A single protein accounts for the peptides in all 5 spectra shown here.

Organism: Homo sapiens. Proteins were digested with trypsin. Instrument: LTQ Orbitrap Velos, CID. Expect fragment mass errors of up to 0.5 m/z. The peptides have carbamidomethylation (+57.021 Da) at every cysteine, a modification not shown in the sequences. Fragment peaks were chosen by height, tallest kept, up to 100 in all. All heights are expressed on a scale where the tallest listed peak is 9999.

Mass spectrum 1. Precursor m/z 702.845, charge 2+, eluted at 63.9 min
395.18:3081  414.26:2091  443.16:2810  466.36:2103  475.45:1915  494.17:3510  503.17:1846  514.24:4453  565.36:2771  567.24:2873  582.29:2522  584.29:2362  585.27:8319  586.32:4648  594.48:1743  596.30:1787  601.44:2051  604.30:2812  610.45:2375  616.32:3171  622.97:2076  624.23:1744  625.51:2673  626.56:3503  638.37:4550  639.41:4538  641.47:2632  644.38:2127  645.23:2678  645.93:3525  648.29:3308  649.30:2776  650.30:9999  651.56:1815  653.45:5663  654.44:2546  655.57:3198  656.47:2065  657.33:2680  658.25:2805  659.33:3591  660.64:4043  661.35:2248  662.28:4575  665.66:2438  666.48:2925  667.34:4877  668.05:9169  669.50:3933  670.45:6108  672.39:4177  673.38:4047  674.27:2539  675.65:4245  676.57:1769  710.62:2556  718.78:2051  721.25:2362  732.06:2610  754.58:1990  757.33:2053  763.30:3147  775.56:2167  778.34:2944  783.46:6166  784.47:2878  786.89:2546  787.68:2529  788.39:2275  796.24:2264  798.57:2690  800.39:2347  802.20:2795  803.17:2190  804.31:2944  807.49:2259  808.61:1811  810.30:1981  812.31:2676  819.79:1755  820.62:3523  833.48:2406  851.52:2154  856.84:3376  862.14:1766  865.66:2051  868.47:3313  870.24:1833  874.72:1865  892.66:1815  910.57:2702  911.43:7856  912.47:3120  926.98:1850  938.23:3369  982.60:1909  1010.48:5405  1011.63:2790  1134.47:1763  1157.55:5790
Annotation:
y3 443.16
y4 514.24
y5 585.27
y7 783.46
y8 911.43
y9 1010.48
y10 1157.55
y11++ 659.33
b3 395.18
b4 494.17
b6 721.25
y5-H2O 567.24
y7 iso1 784.47
y8 iso1 912.47
y9 iso1 1011.63
Ranking: {"SCM[Oxidation]VQVVAAYEK[Label:2H(4)]": 0.99}

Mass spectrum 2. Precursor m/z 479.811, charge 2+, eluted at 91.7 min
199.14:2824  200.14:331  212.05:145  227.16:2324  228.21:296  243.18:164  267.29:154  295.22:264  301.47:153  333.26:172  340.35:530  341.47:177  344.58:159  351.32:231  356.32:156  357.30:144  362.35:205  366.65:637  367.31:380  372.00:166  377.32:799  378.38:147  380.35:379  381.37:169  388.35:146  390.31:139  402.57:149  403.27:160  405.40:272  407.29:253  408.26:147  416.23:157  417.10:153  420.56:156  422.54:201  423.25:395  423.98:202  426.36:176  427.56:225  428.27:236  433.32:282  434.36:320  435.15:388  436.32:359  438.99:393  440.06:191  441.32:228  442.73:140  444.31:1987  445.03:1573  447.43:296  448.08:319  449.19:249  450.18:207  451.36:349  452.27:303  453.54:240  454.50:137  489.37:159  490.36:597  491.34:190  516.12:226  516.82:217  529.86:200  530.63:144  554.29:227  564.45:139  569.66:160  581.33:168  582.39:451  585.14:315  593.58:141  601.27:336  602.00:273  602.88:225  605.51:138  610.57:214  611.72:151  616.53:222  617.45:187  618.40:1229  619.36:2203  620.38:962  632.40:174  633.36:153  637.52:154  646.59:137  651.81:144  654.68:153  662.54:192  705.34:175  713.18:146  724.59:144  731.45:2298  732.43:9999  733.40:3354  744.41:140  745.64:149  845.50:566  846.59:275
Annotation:
y3 377.32
y4 490.36
y5 619.36
y6 732.43
y7 845.50
b2 227.16
b3 340.35
b5 582.39
y5-H2O 601.27
b4-H2O 451.36
a2 199.14
a4 441.32
y3 iso1 378.38
y4 iso1 491.34
y5 iso1 620.38
y6 iso1 733.40
y7 iso1 846.59
Ranking: {"LLLEIPEK[Label:2H(4)]": 0.99}

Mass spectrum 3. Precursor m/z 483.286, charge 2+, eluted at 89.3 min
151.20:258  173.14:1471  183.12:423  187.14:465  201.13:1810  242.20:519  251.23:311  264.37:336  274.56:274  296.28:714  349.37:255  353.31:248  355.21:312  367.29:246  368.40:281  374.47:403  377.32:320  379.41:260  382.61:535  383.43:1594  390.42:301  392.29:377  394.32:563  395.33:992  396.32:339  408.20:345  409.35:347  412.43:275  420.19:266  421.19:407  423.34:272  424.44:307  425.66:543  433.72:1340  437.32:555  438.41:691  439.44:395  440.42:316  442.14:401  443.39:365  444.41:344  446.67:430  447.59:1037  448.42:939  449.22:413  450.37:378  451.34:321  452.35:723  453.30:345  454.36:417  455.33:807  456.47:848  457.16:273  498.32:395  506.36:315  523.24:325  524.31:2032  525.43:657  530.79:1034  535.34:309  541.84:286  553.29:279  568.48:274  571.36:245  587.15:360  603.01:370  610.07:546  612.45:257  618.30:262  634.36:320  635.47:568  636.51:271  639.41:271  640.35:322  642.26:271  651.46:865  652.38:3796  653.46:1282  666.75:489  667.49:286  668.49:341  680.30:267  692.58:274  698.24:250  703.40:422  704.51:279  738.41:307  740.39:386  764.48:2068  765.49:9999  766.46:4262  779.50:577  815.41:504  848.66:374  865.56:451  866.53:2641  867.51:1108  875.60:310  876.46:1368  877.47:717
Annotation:
y1 151.20
y3 395.33
y4 524.31
y5 652.38
y6 765.49
y6++ 383.43
y7 866.53
y7++ 433.72
b2 201.13
b5 571.36
b7 815.41
y3-H2O 377.32
y4-H2O 506.36
y5-H2O 634.36
b2-H2O 183.12
b3-H2O 296.28
b5-H2O 553.29
a2 173.14
y3 iso1 396.32
y4 iso1 525.43
y5 iso1 653.46
y6 iso1 766.46
y7 iso1 867.51
Ranking: {"VTLQEMLK[Label:2H(4)]": 0.99}

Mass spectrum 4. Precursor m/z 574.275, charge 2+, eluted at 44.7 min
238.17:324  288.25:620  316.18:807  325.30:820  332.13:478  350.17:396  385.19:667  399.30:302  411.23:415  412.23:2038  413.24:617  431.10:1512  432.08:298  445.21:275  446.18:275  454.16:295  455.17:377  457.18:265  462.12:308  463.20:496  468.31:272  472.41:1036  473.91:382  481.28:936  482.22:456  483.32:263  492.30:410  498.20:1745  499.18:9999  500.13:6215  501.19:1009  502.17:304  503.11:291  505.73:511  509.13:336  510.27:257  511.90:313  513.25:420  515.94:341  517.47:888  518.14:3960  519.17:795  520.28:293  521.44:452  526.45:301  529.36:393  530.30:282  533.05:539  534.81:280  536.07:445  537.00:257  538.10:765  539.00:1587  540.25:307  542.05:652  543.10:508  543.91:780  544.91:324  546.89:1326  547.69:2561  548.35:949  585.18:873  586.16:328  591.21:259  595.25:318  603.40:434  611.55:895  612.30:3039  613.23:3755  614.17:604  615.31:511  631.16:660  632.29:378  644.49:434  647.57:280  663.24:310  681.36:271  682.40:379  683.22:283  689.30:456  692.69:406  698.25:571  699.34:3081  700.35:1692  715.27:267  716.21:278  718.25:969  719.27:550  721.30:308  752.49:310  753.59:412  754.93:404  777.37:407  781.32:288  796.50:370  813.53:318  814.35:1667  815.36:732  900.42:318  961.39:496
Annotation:
y2 238.17
y3 325.30
y4 412.23
y5 499.18
y6 612.30
y7 699.34
y8 814.35
y9 961.39
b5 536.07
y6-NH3 595.25
y7-H2O 681.36
y9-H2O++ 472.41
b3-H2O 316.18
b4-H2O 431.10
b5-H2O 518.14
b7-H2O 718.25
y9++ or y5-H2O 481.28
y4 iso1 413.24
b4-H2O iso1 432.08
b5-H2O iso1 519.17
y7 iso1 700.35
b7-H2O iso1 719.27
y8 iso1 815.36
Ranking: {"EGFDSISSSSK[Label:2H(4)]": 0.99}

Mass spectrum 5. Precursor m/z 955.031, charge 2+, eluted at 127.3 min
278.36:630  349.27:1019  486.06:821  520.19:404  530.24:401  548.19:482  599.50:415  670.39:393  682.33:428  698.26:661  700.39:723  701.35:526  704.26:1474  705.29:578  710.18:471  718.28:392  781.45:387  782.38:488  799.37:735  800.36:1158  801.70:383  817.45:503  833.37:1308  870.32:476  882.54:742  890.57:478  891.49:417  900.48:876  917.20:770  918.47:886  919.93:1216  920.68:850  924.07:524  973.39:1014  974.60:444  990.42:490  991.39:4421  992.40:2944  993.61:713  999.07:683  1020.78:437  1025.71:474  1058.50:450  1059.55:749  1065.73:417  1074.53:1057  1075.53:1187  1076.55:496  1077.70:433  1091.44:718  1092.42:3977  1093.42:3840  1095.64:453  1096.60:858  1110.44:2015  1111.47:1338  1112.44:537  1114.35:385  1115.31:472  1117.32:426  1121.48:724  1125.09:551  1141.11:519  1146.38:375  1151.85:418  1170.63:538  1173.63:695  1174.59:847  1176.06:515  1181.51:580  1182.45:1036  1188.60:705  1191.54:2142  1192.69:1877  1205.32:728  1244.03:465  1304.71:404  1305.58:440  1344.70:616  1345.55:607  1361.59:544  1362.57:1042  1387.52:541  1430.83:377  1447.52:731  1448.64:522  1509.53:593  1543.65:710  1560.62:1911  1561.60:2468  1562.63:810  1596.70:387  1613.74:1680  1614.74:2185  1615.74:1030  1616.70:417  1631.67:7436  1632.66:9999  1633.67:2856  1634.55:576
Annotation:
y3 349.27
y6 704.26
y7 833.37
y9 991.39
y10 1092.42
y11 1191.54
y12 1304.71
y13 1361.59
b5 548.19
b7 718.28
b8 817.45
b9 918.47
b14 1447.52
b15 1560.62
b16 1631.67
y9-H2O 973.39
y10-H2O 1074.53
b5-H2O 530.24
b7-H2O 700.39
b8-H2O 799.37
b8-NH3 800.36
b9-H2O 900.48
b11-H2O 1058.50
b15-NH3 1543.65
b16-H2O 1613.74
b16-NH3 1614.74
a5 520.19
y6 iso1 705.29
y9 iso1 992.40
y11 iso1 1192.69
b14 iso1 1448.64
b16-NH3 iso1 1615.74
Ranking: {"TSVLFGLVTGTENQLAPR[Label:13C(6)]": 0.99}

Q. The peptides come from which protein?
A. Conserved oligomeric Golgi complex subunit 1 (COG1, Q8WTW3).

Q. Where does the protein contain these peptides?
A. LLLEIPEK (123-130), EGFDSISSSSK (432-442), VTLQEMLK (767-774), SCMVQVVAAYEK (775-786), TSVLFGLVTGTENQLAPR (872-889).

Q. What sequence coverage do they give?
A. 57 of 980 residues covered (6%).